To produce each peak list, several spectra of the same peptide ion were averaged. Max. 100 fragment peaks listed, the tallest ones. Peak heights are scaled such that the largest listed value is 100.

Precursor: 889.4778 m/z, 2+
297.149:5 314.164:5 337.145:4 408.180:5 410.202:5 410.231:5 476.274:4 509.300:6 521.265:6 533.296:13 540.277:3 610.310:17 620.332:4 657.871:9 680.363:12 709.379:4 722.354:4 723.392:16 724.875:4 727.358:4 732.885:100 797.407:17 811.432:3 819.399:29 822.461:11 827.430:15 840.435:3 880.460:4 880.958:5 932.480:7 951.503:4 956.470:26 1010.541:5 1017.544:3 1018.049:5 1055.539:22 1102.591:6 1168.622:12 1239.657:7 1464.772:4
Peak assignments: [(476.274, "y4"), (533.296, "y5"), (680.363, "y6"), (827.430, "y7"), (956.470, "y8"), (1055.539, "y9"), (1168.622, "y10"), (1239.657, "y11"), (620.332, "y11(2+)"), (1464.772, "y13"), (732.885, "y13(2+)"), (797.407, "y14(2+)"), (314.164, "b3"), (610.310, "b6"), (723.392, "b7"), (822.461, "b8"), (951.503, "b9"), (521.265, "b5-18"), (880.460, "prec-18(2+)"), (880.958, "prec-17(2+)"), (297.149, "internal PQA"), (410.231, "internal PQAL"), (509.300, "internal PQALV")]
Candidate: AIEPQALVEFFGTLSR, secure
Modifications: none | Chemical formula: C82H128N20O24 | Calculated mass: 1776.9410 Da | Intensity explained: 76% | Bond coverage: 10 of 15

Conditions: Sample from Zea mays. Fragmentation technique: CID.